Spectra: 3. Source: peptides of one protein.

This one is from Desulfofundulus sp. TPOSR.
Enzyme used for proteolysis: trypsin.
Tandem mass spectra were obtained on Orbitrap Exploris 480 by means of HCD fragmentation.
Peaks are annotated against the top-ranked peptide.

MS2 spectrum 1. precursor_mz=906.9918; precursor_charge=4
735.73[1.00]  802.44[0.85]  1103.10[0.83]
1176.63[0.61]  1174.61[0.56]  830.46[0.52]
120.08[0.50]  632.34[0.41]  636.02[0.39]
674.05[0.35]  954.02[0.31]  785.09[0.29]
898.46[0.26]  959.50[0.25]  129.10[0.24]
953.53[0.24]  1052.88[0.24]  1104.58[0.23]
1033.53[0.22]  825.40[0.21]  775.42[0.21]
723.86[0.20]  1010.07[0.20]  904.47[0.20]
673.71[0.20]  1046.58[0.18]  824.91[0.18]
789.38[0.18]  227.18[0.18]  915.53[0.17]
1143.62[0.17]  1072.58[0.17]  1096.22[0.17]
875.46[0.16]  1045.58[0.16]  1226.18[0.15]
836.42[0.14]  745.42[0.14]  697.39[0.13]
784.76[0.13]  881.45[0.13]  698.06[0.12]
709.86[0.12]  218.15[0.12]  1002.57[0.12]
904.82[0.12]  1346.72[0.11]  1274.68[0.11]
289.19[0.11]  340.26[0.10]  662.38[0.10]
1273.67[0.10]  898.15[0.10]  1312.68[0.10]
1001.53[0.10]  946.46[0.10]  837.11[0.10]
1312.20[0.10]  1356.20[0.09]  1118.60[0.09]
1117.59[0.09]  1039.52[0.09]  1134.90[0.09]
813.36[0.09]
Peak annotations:
y_2 218.15
y_3 289.19
y_6 632.34
y_7 745.42
y_8 802.44
y_9 915.53
y_10 1002.57
y_11 1117.59
y_12 1174.61
y_13 1273.67
b_11^2 662.38
b_16^2 953.53
b_16^3 636.02
b_17^2 1010.07
b_17^3 673.71
b_18^2 1045.58
b_18^3 697.39
b_19^2 1103.10
b_19^3 735.73
b_20^2 1176.63
b_20^3 784.76
b_21^2 1226.18
b_23^2 1312.20
y_1-H2O 129.10
b_17-NH3^2 1001.53
b_24-H2O^2 1346.72
IL internal 227.18
immonium F 120.08
b_17^3 iso1 674.05
b_20^3 iso1 785.09
b_16^2 iso1 954.02
y_11 iso1 1118.60
y_13 iso1 1274.68
Match: RAVILSHVYQRPEVQEIADFVGDSLGLSQQAAK
Estimated probability: 0.99
Likely also present: AKGGTEVHFGEYGLMALEPAWITSR, 3+, precursor 907.46. Ions: y_7 830.46, y_8 959.50, y_9 1072.58, y_10 1143.62

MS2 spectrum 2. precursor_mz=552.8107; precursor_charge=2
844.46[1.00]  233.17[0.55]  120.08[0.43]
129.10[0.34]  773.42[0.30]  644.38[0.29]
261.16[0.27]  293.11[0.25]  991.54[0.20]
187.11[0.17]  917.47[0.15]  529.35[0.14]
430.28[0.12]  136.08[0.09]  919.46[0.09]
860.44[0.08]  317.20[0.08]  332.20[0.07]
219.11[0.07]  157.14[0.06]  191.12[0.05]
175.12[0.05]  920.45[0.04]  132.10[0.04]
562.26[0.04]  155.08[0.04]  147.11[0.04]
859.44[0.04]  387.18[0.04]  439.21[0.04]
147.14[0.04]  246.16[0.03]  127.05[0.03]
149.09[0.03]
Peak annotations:
y_1 175.12
y_2 246.16
y_3 317.20
y_4 430.28
y_5 529.35
y_6 644.38
y_7 773.42
y_8 844.46
y_9 991.54
b_2 261.16
b_3 332.20
a_2 233.17
FA-CO internal 191.12
FA internal 219.11
immonium F 120.08
Match: LFAEDVLAAR
Estimated probability: 0.99

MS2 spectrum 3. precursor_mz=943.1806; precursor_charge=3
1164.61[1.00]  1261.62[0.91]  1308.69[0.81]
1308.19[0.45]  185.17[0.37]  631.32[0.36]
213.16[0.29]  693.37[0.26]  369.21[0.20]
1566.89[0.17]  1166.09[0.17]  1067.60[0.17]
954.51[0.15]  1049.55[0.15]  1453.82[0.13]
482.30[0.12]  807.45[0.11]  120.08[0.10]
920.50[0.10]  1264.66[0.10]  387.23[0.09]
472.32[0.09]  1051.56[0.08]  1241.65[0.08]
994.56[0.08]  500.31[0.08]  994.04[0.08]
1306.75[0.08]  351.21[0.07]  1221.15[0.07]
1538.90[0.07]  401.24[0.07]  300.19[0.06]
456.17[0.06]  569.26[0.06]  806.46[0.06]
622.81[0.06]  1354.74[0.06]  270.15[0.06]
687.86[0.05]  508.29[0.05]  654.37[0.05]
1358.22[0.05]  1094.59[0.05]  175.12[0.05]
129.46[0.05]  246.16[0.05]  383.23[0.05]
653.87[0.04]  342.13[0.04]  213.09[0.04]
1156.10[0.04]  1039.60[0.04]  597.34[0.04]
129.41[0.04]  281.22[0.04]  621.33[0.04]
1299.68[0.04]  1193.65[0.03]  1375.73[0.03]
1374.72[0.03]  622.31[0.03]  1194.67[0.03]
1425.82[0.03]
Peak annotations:
y_1 175.12
y_2 246.16
y_4 508.29
y_6 693.37
y_7 806.46
y_8 920.50
y_9 1049.55
y_11 1261.62
y_11^2 631.32
y_12 1374.72
y_12^2 687.86
y_17^2 994.04
y_18^2 1051.56
y_20^2 1164.61
y_21^2 1221.15
y_22^2 1264.66
y_23^2 1308.19
b_2 213.16
b_3 300.19
b_4 387.23
b_5 500.31
b_10 1094.59
b_11 1193.65
b_11^2 597.34
b_12 1306.75
b_12^2 653.87
b_13 1453.82
b_14 1566.89
b_17^2 954.51
y_11-H2O^2 622.31
y_11-NH3^2 622.81
y_20-NH3^2 1156.10
y_23-NH3^2 1299.68
b_4-H2O 369.21
b_5-H2O 482.30
a_2 185.17
a_5 472.32
a_13 1425.82
a_14 1538.90
PD internal 213.09
PED internal 342.13
PDEN internal 456.17
PDENL internal 569.26
immonium F 120.08
b_12^2 iso1 654.37
y_23^2 iso1 1308.69
y_12 iso1 1375.73
Match: IVSSLPEDRPVLFIPDENLGQYVAR
Estimated probability: 0.99

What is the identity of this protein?
Quinolinate synthase (nadA, A0A1M6DZT5, Desulfofundulus thermosubterraneus).

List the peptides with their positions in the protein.
RAVILSHVYQRPEVQEIADFVGDSLGLSQQAAK (22-54), IVSSLPEDRPVLFIPDENLGQYVAR (139-163), LFAEDVLAAR (182-191).

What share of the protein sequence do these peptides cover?
They account for 68 of the protein's 307 residues (22%).